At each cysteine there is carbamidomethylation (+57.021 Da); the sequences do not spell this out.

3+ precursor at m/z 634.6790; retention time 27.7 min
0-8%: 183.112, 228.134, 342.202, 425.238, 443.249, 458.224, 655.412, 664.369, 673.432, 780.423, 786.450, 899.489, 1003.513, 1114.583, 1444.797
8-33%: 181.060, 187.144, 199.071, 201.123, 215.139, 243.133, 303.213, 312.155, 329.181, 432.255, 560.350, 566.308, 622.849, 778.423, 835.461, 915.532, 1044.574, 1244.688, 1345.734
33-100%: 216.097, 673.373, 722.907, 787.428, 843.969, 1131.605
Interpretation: SQLEVTLSEQNIKERK (secure)
Mods: none; Formula: C80H140N24O29; Theoretical neutral mass: 1901.0218 Da; Backbone bonds with an ion: 12 of 15; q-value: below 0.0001; Observed mass: 1901.015 Da; Order taken from the database: S1-Q2, Q10-N11, R15-K16
Marked peaks: int. VT-18 at 183.112 | int. TL-28 at 187.144 | b2-17 at 199.071 | int. VT at 201.123 | int. TL at 215.139 | b2 at 216.097 | int. NI at 228.134 | int. LE at 243.133 | y2 at 303.213 | b3-17 at 312.155 | b3 at 329.181 | int. LEV at 342.202 | y3 at 432.255 | int. LEVT at 443.249 | b4 at 458.224 | y4 at 560.350 | y9^2+ at 566.308 | y10^2+ at 622.849 | y11-18^2+ at 664.369 | y11^2+ at 673.373 | y5 at 673.432 | y12^2+ at 722.907 | y13-18^2+ at 778.423 | y13^2+ at 787.428 | y14-17^2+ at 835.461 | y14^2+ at 843.969 | y15-17^2+ at 899.489 | y7 at 915.532 | y8 at 1044.574 | y9-17 at 1114.583 | y9 at 1131.605 | y10 at 1244.688 | y11 at 1345.734 | y12 at 1444.797

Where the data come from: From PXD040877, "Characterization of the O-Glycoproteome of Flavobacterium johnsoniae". Source species: Flavobacterium johnsoniae UW101. Experimental condition: strain: UW101; extract: SDS-PAGE gel bands, trypsin digest. Proteolytic enzyme: trypsin. Instrument for these spectra: Orbitrap Fusion Lumos.